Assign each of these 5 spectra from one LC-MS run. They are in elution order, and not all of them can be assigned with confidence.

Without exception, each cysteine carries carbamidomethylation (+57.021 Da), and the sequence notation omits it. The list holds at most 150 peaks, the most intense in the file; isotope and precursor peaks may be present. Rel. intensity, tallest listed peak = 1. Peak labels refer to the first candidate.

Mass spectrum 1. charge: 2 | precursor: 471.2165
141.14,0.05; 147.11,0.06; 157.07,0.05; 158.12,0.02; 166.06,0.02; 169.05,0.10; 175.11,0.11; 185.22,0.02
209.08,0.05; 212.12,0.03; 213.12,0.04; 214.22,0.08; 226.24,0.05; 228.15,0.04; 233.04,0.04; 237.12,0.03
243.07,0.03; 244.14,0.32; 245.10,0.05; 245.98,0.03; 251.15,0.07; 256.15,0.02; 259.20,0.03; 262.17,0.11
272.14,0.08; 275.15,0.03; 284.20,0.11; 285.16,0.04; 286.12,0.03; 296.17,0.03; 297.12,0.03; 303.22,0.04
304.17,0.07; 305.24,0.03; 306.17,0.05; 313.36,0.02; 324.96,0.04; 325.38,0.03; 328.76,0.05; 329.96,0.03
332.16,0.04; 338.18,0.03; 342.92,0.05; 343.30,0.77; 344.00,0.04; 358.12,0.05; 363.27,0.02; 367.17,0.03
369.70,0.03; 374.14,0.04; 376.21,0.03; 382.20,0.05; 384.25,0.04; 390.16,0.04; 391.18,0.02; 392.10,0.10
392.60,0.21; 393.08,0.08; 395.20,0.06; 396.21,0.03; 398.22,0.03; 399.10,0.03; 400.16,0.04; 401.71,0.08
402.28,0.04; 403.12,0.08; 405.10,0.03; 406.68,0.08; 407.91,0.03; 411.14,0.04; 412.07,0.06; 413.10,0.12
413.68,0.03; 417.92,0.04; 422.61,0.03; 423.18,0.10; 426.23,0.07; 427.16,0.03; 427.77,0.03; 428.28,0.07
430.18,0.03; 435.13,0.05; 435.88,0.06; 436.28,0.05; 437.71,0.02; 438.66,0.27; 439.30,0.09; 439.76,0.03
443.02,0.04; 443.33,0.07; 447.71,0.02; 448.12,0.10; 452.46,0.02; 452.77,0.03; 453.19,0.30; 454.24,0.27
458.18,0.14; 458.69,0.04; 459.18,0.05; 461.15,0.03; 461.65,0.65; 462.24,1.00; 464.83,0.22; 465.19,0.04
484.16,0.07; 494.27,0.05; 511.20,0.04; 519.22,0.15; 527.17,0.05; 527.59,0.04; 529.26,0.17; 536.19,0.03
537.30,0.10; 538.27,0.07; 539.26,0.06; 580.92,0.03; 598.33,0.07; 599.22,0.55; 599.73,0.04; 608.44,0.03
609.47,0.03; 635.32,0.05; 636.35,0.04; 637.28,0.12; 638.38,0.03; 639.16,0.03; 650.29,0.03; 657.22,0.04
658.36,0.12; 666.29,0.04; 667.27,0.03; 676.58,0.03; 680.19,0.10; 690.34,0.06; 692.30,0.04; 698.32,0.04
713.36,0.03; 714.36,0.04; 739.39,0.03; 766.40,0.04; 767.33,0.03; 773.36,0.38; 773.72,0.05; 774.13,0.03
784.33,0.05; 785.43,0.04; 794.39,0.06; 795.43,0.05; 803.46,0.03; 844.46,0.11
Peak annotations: none
Best hit: no reliable match

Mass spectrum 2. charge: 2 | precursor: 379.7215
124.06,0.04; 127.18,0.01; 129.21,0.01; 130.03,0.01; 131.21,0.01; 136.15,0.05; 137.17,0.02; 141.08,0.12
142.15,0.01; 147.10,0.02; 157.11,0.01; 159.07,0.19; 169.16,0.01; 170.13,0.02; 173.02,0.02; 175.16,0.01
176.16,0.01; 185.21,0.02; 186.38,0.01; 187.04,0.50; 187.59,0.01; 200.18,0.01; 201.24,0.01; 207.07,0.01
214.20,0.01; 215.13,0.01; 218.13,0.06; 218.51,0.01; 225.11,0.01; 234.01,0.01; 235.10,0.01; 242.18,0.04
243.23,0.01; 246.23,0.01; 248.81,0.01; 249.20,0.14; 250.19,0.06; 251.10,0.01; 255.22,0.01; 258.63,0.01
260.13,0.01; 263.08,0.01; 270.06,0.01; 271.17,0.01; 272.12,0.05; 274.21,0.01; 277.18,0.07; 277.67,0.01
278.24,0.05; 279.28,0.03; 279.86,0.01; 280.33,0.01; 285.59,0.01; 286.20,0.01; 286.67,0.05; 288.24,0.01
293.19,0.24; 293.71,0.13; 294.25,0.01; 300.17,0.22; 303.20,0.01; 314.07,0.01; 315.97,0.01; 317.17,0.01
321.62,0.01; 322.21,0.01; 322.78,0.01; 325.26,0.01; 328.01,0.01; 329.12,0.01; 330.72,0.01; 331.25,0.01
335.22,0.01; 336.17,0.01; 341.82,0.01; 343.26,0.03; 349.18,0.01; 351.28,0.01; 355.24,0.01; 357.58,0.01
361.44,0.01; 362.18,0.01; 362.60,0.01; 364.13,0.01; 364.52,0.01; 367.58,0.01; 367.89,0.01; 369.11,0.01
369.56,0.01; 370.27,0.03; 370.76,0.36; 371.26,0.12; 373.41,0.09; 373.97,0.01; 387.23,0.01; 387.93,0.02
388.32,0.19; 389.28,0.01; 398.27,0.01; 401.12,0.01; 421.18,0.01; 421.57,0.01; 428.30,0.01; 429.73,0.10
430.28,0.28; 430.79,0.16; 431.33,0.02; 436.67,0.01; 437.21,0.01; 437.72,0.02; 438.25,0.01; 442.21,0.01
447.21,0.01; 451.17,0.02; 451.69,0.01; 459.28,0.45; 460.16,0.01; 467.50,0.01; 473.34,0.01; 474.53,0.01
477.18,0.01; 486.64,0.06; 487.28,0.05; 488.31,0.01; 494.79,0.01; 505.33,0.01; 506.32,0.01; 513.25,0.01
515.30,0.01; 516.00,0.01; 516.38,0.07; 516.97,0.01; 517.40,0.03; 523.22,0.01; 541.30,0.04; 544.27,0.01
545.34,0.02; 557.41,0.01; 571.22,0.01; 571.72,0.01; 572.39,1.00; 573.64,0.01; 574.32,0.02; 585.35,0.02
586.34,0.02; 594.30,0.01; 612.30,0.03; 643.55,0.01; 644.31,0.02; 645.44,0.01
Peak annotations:
218.13 y(2) +AK
388.32 y(4) +GI
459.28 y(5) +A
572.39 y(6) +I
286.67 y(6)++
187.04 b(2) +GE
300.17 b(3) +I
541.30 b(6) +AGI
612.30 b(7) +A
370.27 y(4)-H2O
159.07 a(2)
272.12 a(3)
370.76 precursor-H2O++
389.28 y(4) iso1
460.16 y(5) iso1
Best hit: GEIAGIAK (high)
Calculated mass: 757.4334 Da
Explained intensity: 52%
Bond coverage: 5 of 7
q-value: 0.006
Order not fixed by the main ion series: G1-E2, G5-I6

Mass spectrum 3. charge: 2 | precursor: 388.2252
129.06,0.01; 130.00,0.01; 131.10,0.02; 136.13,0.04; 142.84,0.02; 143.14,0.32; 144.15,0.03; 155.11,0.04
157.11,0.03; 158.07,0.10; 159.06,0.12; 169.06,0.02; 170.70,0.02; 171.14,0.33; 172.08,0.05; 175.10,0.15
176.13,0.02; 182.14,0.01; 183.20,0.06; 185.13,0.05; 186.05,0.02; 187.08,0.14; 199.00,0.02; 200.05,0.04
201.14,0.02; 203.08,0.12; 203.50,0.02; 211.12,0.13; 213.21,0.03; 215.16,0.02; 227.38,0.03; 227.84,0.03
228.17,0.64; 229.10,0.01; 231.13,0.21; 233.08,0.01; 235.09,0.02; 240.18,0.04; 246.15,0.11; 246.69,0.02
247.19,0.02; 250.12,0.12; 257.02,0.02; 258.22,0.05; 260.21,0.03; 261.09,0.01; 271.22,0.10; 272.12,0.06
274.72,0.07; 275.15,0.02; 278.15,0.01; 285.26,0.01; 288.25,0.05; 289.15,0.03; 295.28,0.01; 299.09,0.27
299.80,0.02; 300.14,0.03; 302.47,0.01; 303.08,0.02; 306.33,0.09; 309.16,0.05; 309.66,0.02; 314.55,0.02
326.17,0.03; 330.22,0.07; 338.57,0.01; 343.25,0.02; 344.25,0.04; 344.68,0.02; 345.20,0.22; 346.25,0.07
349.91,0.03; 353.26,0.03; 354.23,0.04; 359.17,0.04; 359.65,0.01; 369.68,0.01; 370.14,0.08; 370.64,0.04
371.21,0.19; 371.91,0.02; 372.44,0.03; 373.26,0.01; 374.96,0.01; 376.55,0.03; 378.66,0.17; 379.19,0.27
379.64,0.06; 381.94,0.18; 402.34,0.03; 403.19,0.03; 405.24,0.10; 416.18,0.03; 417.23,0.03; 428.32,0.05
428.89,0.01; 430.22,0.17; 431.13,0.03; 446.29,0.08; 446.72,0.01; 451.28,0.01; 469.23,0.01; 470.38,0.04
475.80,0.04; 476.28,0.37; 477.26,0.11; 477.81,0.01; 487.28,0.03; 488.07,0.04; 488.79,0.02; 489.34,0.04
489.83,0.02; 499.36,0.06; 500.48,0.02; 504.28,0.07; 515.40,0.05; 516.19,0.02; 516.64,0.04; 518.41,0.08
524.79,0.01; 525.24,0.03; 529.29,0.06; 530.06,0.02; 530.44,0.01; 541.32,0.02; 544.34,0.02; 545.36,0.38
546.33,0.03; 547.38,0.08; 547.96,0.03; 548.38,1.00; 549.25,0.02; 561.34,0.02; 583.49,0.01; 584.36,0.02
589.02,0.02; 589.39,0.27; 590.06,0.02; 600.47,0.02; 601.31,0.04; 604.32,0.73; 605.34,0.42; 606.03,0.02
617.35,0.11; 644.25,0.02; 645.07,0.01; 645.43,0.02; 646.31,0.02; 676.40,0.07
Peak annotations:
175.10 y(1) +R
288.25 y(2) +L
359.17 y(3) +A
446.29 y(4) +S
545.36 y(5) +V
676.40 y(6) +M
231.13 b(2) +VM
330.22 b(3) +V
417.23 b(4) +S
601.31 b(6) +AL
158.07 y(1)-NH3
271.22 y(2)-NH3
213.21 b(2)-H2O
203.08 a(2)
379.19 precursor-H2O++
546.33 y(5) iso1
Best hit: VMVSALR (moderate); or VSALVMR (very low)

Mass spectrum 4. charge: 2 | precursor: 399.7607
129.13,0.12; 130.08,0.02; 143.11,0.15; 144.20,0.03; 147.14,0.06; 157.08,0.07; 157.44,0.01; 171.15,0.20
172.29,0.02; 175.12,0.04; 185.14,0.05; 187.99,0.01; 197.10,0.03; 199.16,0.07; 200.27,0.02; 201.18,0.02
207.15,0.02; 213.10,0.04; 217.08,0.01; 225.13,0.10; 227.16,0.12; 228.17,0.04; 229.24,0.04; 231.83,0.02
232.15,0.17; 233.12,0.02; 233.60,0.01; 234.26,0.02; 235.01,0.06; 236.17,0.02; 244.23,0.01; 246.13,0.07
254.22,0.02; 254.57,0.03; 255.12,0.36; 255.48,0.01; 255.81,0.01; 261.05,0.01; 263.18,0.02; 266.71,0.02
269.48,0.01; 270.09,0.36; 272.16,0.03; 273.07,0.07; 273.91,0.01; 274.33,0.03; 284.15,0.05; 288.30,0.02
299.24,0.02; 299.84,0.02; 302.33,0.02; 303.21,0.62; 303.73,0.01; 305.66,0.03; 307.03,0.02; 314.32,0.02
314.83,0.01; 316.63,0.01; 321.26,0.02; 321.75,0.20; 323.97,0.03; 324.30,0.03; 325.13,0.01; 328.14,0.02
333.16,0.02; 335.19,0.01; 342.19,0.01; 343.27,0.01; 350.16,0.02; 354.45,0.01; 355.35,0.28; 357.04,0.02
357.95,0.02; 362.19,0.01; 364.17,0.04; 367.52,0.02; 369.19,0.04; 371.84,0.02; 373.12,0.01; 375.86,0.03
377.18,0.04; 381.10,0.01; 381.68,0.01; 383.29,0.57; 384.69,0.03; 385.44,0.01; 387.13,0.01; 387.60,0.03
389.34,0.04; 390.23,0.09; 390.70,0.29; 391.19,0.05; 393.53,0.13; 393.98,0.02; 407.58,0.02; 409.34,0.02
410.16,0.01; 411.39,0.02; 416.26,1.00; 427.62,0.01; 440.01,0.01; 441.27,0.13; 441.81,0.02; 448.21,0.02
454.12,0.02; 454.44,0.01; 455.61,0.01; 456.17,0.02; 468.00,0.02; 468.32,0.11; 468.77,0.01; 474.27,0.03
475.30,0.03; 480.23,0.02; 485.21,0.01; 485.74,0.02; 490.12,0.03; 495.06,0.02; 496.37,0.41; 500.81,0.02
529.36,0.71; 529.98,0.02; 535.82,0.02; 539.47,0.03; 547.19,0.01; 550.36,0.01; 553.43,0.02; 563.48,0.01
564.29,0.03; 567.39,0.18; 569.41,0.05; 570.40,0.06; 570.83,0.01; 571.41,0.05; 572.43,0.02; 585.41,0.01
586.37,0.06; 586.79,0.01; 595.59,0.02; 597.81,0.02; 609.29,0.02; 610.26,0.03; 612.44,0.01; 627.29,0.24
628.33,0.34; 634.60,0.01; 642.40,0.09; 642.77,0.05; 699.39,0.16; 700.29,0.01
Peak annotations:
175.12 y(1) +R
232.15 y(2) +G
303.21 y(3) +A
416.26 y(4) +I
529.36 y(5) +L
642.40 y(6) +L
321.75 y(6)++
699.39 y(7) +G
270.09 b(3) +VGL
383.29 b(4) +L
496.37 b(5) +I
567.39 b(6) +A
129.13 a(2)
468.32 a(5)
390.70 precursor-H2O++
700.29 y(7) iso1
Best hit: VGLLIAGR (high)
Calculated mass: 797.5123 Da
Explained intensity: 50%
Bond coverage: 7 of 7
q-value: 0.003
Order not fixed by the main ion series: none

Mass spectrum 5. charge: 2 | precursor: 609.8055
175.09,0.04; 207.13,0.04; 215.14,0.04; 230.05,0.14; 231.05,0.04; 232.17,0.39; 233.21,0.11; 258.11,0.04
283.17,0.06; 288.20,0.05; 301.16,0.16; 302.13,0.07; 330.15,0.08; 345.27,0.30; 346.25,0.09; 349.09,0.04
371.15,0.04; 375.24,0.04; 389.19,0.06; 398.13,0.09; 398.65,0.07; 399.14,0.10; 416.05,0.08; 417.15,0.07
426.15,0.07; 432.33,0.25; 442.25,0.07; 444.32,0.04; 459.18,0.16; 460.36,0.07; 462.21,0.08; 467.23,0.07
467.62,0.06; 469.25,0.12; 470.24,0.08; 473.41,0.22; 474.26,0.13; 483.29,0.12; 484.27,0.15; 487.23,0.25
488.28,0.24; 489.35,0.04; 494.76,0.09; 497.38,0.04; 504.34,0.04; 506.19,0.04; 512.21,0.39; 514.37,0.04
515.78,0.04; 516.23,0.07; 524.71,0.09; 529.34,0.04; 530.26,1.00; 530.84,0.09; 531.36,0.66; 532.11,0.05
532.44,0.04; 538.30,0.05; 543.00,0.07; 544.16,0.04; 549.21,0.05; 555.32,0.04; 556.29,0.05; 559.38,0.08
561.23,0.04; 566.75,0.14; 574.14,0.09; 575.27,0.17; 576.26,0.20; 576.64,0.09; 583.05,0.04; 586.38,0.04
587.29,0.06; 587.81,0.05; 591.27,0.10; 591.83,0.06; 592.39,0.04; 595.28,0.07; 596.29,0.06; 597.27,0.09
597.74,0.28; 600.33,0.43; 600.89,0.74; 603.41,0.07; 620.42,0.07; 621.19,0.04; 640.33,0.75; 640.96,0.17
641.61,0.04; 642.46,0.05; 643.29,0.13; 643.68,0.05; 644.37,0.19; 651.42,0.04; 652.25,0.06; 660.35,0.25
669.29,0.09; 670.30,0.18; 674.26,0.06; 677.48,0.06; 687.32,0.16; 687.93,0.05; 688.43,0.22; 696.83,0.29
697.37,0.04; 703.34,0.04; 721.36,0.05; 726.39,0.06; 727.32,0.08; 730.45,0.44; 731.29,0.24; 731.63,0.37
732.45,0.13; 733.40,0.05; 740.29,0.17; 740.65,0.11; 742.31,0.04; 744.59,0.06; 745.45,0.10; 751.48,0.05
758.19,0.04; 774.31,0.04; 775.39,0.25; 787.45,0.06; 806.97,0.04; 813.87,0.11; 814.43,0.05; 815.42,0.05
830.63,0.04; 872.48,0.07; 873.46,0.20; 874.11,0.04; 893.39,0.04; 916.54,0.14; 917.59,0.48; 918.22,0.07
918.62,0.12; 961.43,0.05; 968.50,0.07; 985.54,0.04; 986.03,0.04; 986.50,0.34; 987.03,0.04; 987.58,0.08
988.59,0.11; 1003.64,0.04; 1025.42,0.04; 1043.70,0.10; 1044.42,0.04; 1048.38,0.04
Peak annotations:
175.09 y(1) +R
288.20 y(2) +L
375.24 y(3) +S
432.33 y(4) +G
531.36 y(5) +V
660.35 y(6) +E
775.39 y(7) +D
961.43 y(8) +W
258.11 b(3) +LGS
444.32 b(4) +W
688.43 b(6) +DE
787.45 b(7) +V
514.37 y(5)-NH3
426.15 b(4)-H2O
670.30 b(6)-H2O
600.89 precursor-H2O++
Best hit: LGSWDEVGSLR (high)
Calculated mass: 1217.6041 Da
Explained intensity: 16%
Bond coverage: 8 of 10
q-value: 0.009
Order not fixed by the main ion series: L1-S3

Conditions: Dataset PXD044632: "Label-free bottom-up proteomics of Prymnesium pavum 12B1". This one is from Prymnesium parvum. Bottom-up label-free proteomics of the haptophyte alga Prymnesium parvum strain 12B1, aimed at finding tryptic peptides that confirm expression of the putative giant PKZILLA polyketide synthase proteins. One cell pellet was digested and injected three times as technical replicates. Sample conditions: strain: 12B1; material: lyophilized cell pellet; extract: tryptic peptides (urea/SDS lysate). The enzyme used for digestion was trypsin. Fragmentation: CID; instrument: Orbitrap Fusion. Fragment m/z values are accurate only to about 0.5.